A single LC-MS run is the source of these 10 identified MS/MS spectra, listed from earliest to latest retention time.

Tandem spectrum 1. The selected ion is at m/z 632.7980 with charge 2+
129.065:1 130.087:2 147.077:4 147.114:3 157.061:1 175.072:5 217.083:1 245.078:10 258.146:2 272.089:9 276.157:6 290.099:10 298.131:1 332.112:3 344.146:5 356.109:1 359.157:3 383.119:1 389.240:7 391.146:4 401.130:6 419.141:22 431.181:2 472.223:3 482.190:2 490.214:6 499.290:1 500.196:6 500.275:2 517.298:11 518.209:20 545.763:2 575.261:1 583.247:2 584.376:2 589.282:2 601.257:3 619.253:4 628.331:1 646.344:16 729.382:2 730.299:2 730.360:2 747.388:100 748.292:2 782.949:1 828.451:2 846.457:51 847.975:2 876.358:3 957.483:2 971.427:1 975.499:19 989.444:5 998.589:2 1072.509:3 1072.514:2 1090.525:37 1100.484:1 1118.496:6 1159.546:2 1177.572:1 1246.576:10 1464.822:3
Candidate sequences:
  SSDEVTEQLEK (prob. 0.99)
Mass error: -1.3 ppm | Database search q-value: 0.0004 | Taxon: Trypanosoma brucei
Matched peaks: {"747.39": "y6", "846.46": "y7", "1090.53": "y9", "419.14": "b4", "518.21": "b5", "975.50": "y8", "646.34": "y5", "517.30": "y4", "290.10": "b3", "245.08": "int DE", "272.09": "b3-H2O", "389.24": "y3", "401.13": "b4-H2O", "276.16": "y2", "1118.50": "b10", "500.20": "b5-H2O", "490.21": "a5", "175.07": "b2", "344.15": "int DEV", "989.44": "b9", "619.25": "b6", "391.15": "a4", "147.08": "a2", "359.16": "int TEQ", "147.11": "y1", "332.11": "int SDE", "876.36": "b8", "1159.55": "y10-H2O", "258.15": "y2-H2O", "500.28": "y4-NH3", "545.76": "y9²⁺", "957.48": "y8-H2O", "748.29": "b7", "729.38": "y6-H2O", "589.28": "y10²⁺", "130.09": "y1-NH3", "431.18": "int SDEV", "828.45": "y7-H2O", "1072.51": "y9-H2O", "730.36": "y6-NH3", "628.33": "y5-H2O", "1100.48": "b10-H2O", "499.29": "y4-H2O", "971.43": "b9-H2O", "157.06": "b2-H2O", "217.08": "int DE-CO", "1177.57": "y10"}

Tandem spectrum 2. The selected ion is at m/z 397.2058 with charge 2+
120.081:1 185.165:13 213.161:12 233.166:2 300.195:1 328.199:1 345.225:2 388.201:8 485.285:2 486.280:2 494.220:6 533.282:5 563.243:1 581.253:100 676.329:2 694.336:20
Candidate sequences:
  VLSC[+45.9877]GLR (prob. 0.99)
Mass error: -2.0 ppm | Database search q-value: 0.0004 | Taxon: Trypanosoma brucei
Matched peaks: {"581.25": "y5", "694.34": "y6", "185.17": "a2", "213.16": "b2", "388.20": "p-H2O²⁺", "494.22": "y4", "676.33": "y6-H2O", "345.23": "y3", "300.20": "b3", "563.24": "y5-H2O", "328.20": "y3-NH3"}

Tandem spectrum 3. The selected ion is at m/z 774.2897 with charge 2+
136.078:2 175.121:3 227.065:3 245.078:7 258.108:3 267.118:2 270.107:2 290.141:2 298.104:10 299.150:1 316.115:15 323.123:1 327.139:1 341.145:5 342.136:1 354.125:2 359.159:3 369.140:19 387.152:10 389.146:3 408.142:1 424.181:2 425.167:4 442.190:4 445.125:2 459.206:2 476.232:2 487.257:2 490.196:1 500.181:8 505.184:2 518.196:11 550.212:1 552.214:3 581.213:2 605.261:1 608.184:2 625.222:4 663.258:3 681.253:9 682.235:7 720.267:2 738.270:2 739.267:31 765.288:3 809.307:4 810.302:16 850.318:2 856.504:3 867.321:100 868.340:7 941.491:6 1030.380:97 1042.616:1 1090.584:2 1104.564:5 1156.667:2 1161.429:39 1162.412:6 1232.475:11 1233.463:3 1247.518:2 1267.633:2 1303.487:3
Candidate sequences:
  EDAAMYGAGGC[+45.9877]WDR (prob. 0.99)
Mass error: +0.6 ppm | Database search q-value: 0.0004 | Taxon: Trypanosoma brucei
Matched peaks: {"867.32": "y8", "1030.38": "y9", "1161.43": "y10", "739.27": "y6", "369.14": "b4-H2O", "810.30": "y7", "316.12": "b3", "518.20": "b5", "1232.48": "y11", "298.10": "b3-H2O", "387.15": "b4", "681.25": "b6", "500.18": "b5-H2O", "245.08": "b2", "682.24": "y5", "809.31": "b8", "625.22": "y4", "425.17": "y8-H2O²⁺", "227.07": "b2-H2O", "258.11": "int DAA", "389.15": "int DAAM", "175.12": "y1", "359.16": "a4", "765.29": "p-H2O²⁺", "1233.46": "y11 13C", "1303.49": "y12", "663.26": "b6-H2O", "136.08": "immonium Y", "476.23": "y3", "720.27": "b7-H2O", "459.21": "y3-NH3", "738.27": "b7", "290.14": "y2", "850.32": "y8-NH3", "581.21": "y10²⁺", "608.18": "y4-NH3", "490.20": "a5"}

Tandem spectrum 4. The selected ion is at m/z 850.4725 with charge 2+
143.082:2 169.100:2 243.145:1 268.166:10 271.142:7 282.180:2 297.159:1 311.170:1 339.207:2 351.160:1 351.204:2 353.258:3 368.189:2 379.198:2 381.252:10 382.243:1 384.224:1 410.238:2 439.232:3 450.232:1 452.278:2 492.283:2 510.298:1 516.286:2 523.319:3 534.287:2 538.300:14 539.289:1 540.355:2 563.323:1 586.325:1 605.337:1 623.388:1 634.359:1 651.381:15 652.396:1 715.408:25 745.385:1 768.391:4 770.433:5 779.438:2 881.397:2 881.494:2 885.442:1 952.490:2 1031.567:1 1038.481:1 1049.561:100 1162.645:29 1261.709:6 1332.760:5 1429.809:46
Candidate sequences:
  AAQPAVIPALYASAASAK (prob. 0.99)
Mass error: -0.0 ppm | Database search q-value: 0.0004 | Taxon: Trypanosoma brucei
Matched peaks: {"1049.56": "y11", "1429.81": "y15", "1162.65": "y12", "715.41": "y15²⁺", "651.38": "b7", "538.30": "b6", "268.17": "int PAV", "381.25": "int PAVI", "271.14": "b3", "1261.71": "y13", "770.43": "y16-H2O²⁺", "1332.76": "y14", "768.39": "y8", "439.23": "b5", "779.44": "y16²⁺", "534.29": "y6", "952.49": "y10", "169.10": "int PA", "143.08": "b2", "516.29": "y6-H2O", "282.18": "int IPA", "881.49": "y9", "368.19": "b4", "605.34": "y7", "652.40": "b7 13C", "243.15": "a3", "510.30": "a6", "351.16": "b4-NH3", "634.36": "b7-NH3", "297.16": "int AQP", "623.39": "a7", "1031.57": "y11-H2O"}

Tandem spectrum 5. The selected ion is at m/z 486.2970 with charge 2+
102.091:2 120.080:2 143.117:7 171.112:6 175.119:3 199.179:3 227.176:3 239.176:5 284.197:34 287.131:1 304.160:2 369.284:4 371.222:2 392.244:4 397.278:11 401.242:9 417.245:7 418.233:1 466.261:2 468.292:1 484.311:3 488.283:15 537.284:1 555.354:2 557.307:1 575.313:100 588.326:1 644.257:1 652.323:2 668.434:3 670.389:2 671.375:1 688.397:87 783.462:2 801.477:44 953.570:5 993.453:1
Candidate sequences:
  GLLLSALER (prob. 0.99)
Mass error: -1.7 ppm | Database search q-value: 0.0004 | Taxon: Trypanosoma brucei
Matched peaks: {"575.31": "y5", "688.40": "y6", "801.48": "y7", "284.20": "b3", "488.28": "y4", "397.28": "b4", "401.24": "y7²⁺", "417.25": "y3", "143.12": "a2", "171.11": "b2", "369.28": "a4", "392.24": "y7-H2O²⁺", "227.18": "int LL", "484.31": "b5", "175.12": "y1", "199.18": "int LL-CO", "668.43": "b7", "783.46": "y7-H2O", "670.39": "y6-H2O", "555.35": "b6", "304.16": "y2", "557.31": "y5-H2O", "287.13": "y2-NH3", "671.38": "y6-NH3"}

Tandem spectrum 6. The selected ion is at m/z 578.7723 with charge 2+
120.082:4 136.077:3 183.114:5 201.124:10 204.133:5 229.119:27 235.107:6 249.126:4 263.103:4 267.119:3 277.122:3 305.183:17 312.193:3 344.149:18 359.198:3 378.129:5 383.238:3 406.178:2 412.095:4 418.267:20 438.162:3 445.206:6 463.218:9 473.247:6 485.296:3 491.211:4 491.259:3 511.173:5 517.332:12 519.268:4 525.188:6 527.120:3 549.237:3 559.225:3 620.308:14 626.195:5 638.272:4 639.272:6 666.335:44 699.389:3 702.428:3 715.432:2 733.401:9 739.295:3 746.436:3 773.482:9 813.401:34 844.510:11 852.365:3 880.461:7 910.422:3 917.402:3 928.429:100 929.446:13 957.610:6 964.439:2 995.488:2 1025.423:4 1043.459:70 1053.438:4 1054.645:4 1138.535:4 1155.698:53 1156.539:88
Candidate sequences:
  LDDFC[+45.9877]VLTGK (prob. 0.99)
Mass error: -0.3 ppm | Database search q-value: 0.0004 | Taxon: Trypanosoma brucei
Matched peaks: {"928.43": "y8", "1156.54": "p", "1043.46": "y9", "666.34": "y6", "813.40": "y7", "229.12": "b2", "418.27": "y4", "344.15": "b3", "305.18": "y3", "929.45": "y8 13C", "517.33": "y5", "201.12": "a2", "463.22": "a4", "235.11": "int DF-CO", "204.13": "y2", "378.13": "int DDF", "511.17": "int DFC[+45.9877]V", "491.21": "b4", "412.10": "int DFC[+45.9877]", "120.08": "immonium F", "263.10": "int DF", "527.12": "int DDFC[+45.9877]", "852.37": "b7", "910.42": "y8-H2O"}

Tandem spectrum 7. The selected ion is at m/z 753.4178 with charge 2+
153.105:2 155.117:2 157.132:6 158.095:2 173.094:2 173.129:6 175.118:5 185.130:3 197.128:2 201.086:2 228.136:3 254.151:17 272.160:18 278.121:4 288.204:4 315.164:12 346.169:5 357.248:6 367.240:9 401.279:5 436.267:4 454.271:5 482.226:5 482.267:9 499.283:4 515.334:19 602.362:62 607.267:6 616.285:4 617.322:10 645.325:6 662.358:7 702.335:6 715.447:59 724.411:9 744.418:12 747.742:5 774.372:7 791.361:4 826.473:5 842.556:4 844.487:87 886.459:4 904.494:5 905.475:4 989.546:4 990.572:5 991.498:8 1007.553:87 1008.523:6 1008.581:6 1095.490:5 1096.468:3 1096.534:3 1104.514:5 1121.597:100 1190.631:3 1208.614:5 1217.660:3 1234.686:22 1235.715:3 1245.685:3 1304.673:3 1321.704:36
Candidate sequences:
  ALSLNYEISGGLIR (prob. 0.99)
Mass error: -2.6 ppm | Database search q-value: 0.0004 | Taxon: Trypanosoma brucei
Matched peaks: {"1121.60": "y10", "1007.55": "y9", "844.49": "y8", "602.36": "y6", "715.45": "y7", "1321.70": "y12", "1234.69": "y11", "515.33": "y5", "272.16": "b3", "254.15": "b3-H2O", "315.16": "int SLN", "744.42": "p-H2O²⁺", "367.24": "b4-H2O", "482.27": "b5-NH3", "991.50": "b9", "662.36": "b6", "774.37": "b7-NH3", "157.13": "a2", "645.33": "b6-NH3", "826.47": "y8-H2O", "175.12": "y1", "401.28": "y3", "904.49": "b8", "499.28": "b5", "886.46": "b8-H2O", "288.20": "y2", "989.55": "y9-H2O", "1304.67": "y12-NH3", "185.13": "b2", "228.14": "int LN", "1217.66": "y11-NH3", "158.10": "y1-NH3"}

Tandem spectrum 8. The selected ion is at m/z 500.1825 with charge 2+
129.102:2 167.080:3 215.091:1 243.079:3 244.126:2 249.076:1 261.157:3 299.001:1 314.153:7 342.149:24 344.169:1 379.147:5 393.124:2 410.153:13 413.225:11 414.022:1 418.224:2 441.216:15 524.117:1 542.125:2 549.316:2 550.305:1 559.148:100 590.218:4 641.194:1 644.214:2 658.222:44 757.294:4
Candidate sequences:
  [-17.0265]-QMVVC[+45.9877]C[+45.9877]NK (prob. 0.99)
Mass error: -1.2 ppm | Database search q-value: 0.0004
Matched peaks: {"559.15": "y4", "658.22": "y5", "342.15": "b3", "441.22": "b4", "410.15": "y3", "413.23": "a4", "314.15": "a3", "379.15": "y6²⁺", "757.29": "y6", "590.22": "b5", "261.16": "y2", "243.08": "b2", "129.10": "y1-H2O", "244.13": "y2-NH3", "542.13": "y4-NH3", "393.12": "y3-NH3", "641.19": "y5-NH3", "299.00": "int C[+45.9877]C[+45.9877]", "249.08": "int VC[+45.9877]"}

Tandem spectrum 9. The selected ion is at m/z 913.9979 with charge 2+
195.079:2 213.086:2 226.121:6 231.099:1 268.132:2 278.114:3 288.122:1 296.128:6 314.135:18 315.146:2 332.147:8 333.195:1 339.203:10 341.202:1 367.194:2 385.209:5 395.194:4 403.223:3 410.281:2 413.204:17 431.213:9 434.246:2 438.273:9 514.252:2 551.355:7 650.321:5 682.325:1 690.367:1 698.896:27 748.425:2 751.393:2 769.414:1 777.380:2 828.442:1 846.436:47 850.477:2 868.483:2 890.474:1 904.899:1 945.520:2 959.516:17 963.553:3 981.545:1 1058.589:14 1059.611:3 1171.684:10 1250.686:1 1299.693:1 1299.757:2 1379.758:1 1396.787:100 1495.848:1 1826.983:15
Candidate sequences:
  ETTVPQLVIPVSETWK (prob. 0.99)
Mass error: -0.7 ppm | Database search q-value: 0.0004 | Taxon: Trypanosoma brucei
Matched peaks: {"1396.79": "y12", "846.44": "y7", "698.90": "y12²⁺", "314.14": "b3-H2O", "959.52": "y8", "413.20": "b4-H2O", "1826.98": "p", "1058.59": "y9", "339.20": "int PQL", "1171.68": "y10", "438.27": "int VPQL", "431.21": "b4", "332.15": "b3", "551.36": "int PQLVI", "226.12": "int PQ", "650.32": "y5", "963.55": "b9-H2O", "403.22": "a4", "434.25": "y3", "868.48": "b8", "850.48": "b8-H2O", "1299.76": "y11", "213.09": "b2-H2O", "751.39": "b7-H2O", "514.25": "int PVSET", "748.43": "y13²⁺", "690.37": "y12-NH3²⁺", "231.10": "b2", "981.55": "b9", "1379.76": "y12-NH3", "769.41": "b7", "828.44": "y7-H2O", "1495.85": "y13", "333.20": "y2"}

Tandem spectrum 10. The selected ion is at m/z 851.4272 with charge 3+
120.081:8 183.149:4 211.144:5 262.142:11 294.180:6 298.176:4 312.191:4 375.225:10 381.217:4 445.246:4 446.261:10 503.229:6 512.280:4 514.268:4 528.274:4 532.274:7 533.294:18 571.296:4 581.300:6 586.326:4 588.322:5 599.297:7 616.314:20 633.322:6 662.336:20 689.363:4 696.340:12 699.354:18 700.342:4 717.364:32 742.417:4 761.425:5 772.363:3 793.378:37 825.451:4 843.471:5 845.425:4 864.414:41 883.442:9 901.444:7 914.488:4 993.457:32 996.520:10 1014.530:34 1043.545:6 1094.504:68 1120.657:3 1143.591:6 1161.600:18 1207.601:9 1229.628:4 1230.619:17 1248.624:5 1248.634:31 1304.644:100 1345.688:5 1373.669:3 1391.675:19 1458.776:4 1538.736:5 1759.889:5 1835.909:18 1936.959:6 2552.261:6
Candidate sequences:
  VGMSQITPSLFSPITEAMESAIDK (prob. 0.99)
Mass error: +1.9 ppm | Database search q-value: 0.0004 | Taxon: Trypanosoma brucei
Matched peaks: {"1304.64": "y12", "1094.50": "y10", "864.41": "y8", "793.38": "y7", "1014.53": "b10", "717.36": "b7", "993.46": "y9", "1248.63": "b12", "616.31": "b6", "662.34": "y6", "1391.68": "y13", "699.35": "b7-H2O", "1161.60": "b11", "533.29": "y5", "1835.91": "y17", "1230.62": "b12-H2O", "696.34": "y13²⁺", "262.14": "y2", "375.23": "y3", "446.26": "y4", "996.52": "b10-H2O", "883.44": "b9-H2O", "120.08": "immonium F", "901.44": "b9", "532.27": "int PSLFS", "503.23": "b5", "1143.59": "b11-H2O", "1936.96": "y18", "2552.26": "p", "294.18": "int ITP-H2O", "1345.69": "b13", "1538.74": "y14", "211.14": "int PI", "1759.89": "b17", "588.32": "a6", "1458.78": "b14", "312.19": "int ITP", "298.18": "int PSL", "512.28": "int PITEA", "845.43": "p-H2O³⁺", "445.25": "int PSLF", "689.36": "a7", "183.15": "int PI-CO", "1373.67": "y13-H2O"}

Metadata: The sample comes from Trypanosoma brucei. Sample conditions: genotype: PIH1D1 RNAi knockdown. Enzymatic digestion was performed using trypsin. Spectrometer: TripleTOF 5600.